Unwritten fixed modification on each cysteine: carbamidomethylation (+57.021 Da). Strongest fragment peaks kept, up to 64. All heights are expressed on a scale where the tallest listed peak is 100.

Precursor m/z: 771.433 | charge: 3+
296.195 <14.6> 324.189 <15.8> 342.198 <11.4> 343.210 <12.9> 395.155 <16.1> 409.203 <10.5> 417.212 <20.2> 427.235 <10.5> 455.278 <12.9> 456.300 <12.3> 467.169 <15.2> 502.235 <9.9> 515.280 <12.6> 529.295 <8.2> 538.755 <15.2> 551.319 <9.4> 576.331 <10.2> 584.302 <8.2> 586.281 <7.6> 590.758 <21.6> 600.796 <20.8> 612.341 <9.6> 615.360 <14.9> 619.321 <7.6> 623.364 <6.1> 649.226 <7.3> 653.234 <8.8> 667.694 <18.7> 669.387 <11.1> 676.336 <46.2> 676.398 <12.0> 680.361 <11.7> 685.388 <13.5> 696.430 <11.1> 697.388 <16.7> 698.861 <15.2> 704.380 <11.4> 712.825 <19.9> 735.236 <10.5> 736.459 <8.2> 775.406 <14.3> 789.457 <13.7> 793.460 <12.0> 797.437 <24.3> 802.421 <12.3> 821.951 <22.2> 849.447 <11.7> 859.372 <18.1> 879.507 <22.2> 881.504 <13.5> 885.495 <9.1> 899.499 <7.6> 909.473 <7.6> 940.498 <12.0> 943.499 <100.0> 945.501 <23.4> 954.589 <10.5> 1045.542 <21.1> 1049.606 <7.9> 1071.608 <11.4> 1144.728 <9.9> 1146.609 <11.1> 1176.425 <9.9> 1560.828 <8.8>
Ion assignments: 943.499 (y9), 676.336 (y6), 324.189 (b3-H2O), 775.406 (y7), 455.278 (b4), 342.198 (b3), 612.341 (y6-CH4SO), 736.459 (b7-H2O), 619.321 (y5)
Putative peptide: ELVLLSVTNTVVTPAVGPM[Oxidation]ISR, fairly high
PTMs: oxidation on M19
Molecular formula: C102H178N26O32S
Backbone bonds with an ion: 6 of 21
Protein match: Vitellogenin 3, phosvitinless isoform X1 (vtg3, A0A1S3T3I9)
Position in protein: 261-282
Observed mass: 2311.277 Da
Order not fixed by the main ion series: E1-V3, L5-T13, P14-A15, P18-R22

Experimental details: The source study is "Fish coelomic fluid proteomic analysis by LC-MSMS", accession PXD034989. The digest was prepared with trypsin. Data acquired on timsTOF Pro.